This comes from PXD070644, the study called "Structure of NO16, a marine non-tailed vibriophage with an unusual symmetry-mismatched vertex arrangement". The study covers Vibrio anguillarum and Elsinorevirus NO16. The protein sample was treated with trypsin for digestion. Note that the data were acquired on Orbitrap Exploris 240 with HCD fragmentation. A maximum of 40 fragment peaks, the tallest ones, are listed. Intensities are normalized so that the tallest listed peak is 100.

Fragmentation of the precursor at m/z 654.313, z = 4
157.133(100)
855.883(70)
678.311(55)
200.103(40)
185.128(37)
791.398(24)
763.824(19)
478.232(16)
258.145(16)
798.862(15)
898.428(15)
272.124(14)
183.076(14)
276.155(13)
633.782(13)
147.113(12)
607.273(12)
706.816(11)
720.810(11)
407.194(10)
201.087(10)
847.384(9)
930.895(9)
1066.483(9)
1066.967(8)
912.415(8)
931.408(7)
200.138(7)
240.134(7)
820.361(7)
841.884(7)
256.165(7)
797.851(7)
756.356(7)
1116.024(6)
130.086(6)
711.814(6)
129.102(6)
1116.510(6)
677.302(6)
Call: AIAQVGTISANSDSSVGNIIAEAMEK plus a calcium ion in place of two protons (+37.947 Da), site not determined 40%
Peak identities: 157.133 is a2 | 678.311 is y6 | 200.103 is AQ internal | 185.128 is b2 | 791.398 is y7 | 478.232 is y4 | 258.145 is y2-H2O | 272.124 is AEA internal | 183.076 is AE-H2O internal | 276.155 is y2 | 147.113 is y1 | 607.273 is y5 | 407.194 is y3 | 201.087 is AE internal | 930.895 is y18++ | 1066.483 is y21++ | 256.165 is b3 | 1116.024 is y22++ | 130.086 is y1-NH3 | 129.102 is y1-H2O